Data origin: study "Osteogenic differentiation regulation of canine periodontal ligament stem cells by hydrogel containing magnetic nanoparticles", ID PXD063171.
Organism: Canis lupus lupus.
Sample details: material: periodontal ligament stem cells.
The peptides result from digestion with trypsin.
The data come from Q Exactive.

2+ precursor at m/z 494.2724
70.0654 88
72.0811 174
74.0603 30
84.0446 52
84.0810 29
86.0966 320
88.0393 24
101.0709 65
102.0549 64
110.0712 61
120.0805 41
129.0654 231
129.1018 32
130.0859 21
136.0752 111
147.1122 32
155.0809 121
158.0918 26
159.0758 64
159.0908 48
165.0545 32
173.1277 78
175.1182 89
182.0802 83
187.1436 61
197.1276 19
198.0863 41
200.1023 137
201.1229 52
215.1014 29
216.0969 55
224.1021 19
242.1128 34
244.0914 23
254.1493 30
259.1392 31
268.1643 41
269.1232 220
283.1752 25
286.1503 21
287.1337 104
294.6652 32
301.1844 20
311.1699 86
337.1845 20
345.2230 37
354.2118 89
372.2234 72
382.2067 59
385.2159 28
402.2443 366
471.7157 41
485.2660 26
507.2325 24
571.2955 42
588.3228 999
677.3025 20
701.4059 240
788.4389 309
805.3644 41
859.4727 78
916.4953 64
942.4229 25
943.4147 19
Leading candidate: AGASIWGGLR
How sure: secure
Close rivals: none found
Calculated mass: 986.5298 Da
Error: +0.5 ppm
Cleavages seen: 8 of 9
Peak labels: 86.10 [imm L/I] | 101.07 [a_2] | 129.07 [b_2] | 158.09 [y_1-17] | 159.08 [AS internal] | 159.09 [imm W] | 173.13 [SI-28 internal] | 175.12 [y_1] | 198.09 [GAS-18 internal] | 200.10 [b_3] | 201.12 [SI internal] | 216.10 [GAS internal] | 259.14 [a_4] | 269.12 [b_4-18] | 286.15 [y_5-17^2] | 287.13 [b_4] | 294.67 [y_5^2] | 345.22 [y_3] | 382.21 [b_5-18] | 385.22 [y_4-17] | 402.24 [y_4] | 485.27 [precursor-18^2] | 571.30 [y_5-17] | 588.32 [y_5] | 701.41 [y_6] | 788.44 [y_7] | 859.47 [y_8] | 916.50 [y_9]